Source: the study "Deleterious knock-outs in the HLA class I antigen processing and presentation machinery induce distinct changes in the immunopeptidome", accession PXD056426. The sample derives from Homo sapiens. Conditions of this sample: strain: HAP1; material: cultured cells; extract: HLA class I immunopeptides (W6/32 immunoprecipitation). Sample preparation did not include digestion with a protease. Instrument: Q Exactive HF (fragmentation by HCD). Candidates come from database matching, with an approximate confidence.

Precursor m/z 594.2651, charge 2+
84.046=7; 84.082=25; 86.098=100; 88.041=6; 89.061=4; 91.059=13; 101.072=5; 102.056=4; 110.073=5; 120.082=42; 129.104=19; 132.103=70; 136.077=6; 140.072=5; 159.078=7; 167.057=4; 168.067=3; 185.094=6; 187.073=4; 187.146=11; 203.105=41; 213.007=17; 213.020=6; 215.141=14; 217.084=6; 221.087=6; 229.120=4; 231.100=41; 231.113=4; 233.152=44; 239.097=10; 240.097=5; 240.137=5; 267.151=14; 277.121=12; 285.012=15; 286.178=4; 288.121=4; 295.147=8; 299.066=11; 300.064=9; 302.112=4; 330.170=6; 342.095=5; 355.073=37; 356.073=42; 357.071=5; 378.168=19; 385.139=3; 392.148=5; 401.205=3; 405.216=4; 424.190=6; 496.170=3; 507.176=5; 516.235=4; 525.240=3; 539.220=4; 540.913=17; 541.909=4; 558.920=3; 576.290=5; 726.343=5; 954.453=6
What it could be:
1. TEFFEDDATL (99%)
Modifications: none; Molecular formula: C53H74N10O21; Calculated mass: 1186.5030 Da; Cleavages seen: 5 of 9; Measured neutral mass: 1186.516 Da
Annotated peaks: imm L/I 86.098 | y1 132.103 | y2 233.152 | imm F 120.082 | a2 203.105 | b2 231.100 | b3 378.168 | y2-18 215.141 | internal FF-28 267.151 | internal EF 277.121 | internal FF 295.147 | imm E-18 84.046 | internal DA-28 159.078 | internal EFF 424.190 | imm D 88.041 | internal FED 392.148 | internal FEDD 507.176 | internal DA 187.073 | y5-18 516.235 | y3-18 286.178 | imm E 102.056 | internal FFED 539.220 | internal DAT 288.121 | b4 525.240 | y4-18 401.205